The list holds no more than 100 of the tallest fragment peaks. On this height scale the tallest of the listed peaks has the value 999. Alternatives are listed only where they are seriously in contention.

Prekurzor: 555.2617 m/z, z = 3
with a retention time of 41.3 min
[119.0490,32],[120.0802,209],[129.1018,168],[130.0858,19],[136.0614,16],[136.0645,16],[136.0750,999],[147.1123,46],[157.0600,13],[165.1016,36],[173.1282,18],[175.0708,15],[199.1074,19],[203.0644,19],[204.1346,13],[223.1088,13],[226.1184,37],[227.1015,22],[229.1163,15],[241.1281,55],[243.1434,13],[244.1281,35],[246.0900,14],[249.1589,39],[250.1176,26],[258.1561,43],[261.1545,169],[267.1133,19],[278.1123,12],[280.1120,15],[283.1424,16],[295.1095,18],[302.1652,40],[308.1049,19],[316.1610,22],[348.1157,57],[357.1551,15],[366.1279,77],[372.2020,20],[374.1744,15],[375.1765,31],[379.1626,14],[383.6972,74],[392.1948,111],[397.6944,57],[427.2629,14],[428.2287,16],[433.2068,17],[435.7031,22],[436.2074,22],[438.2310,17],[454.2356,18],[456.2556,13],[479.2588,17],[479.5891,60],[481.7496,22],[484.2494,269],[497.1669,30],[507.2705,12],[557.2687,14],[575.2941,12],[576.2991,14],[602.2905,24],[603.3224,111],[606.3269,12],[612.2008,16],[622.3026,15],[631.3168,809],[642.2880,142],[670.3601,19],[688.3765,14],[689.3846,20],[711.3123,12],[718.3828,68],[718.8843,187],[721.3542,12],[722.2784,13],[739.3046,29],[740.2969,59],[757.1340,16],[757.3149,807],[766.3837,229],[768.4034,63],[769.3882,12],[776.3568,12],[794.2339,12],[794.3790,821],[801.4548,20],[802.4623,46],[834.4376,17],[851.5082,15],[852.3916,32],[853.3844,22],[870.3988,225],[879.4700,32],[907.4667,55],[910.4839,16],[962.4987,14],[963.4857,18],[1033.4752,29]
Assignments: 147.1123: y1, 261.1545: y2, 392.1948: y3, 642.2880: y5, 757.3149: y6, 379.1626: y6^2, 870.3988: y7, 435.7031: y7^2, 258.1561: b2, 484.2494: b4, 631.3168: b5, 316.1610: b5^2, 794.3790: b6, 397.6944: b6^2, 907.4667: b7, 454.2356: b7^2, 129.1018: y1-18, 130.0858: y1-17, 243.1434: y2-18, 244.1281: y2-17, 739.3046: y6-18, 852.3916: y7-18, 241.1281: b2-17, 456.2556: a4, 603.3224: a5, 766.3837: a6, 879.4700: a7, 175.0708: int N[+0.9840]S-28, 199.1074: int PE-28, 203.0644: int N[+0.9840]S, 227.1015: int PE, 229.1163: int LN[+0.9840], 246.0900: int MN, 267.1133: int YM-28, 295.1095: int YM, 348.1157: int N[+0.9840]SY-18, 366.1279: int N[+0.9840]SY, 497.1669: int N[+0.9840]SYM, 120.0802: immonium F, 136.0750: immonium Y, 436.2074: y7^2 iso1
Best hit: TRPEFYLN[+0.9840]SYMNK
Conf.: 99%
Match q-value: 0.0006 | Protein match: Collagen alpha-3(VI) chain (COL6A3, P12111) | Position in protein: 1076-1088 | Organism: Homo sapiens | Order not fixed by the main ion series: T1-R2, P3-E4, S9-Y10

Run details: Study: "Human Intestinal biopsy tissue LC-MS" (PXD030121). Sample organism: Homo sapiens. Sample details: material: colon biopsy tissue; clinical group: severe ulcerative colitis; treatment: none (no infliximab history). For digestion, trypsin was used. Instrument = Orbitrap Exploris 480; fragmentation = HCD.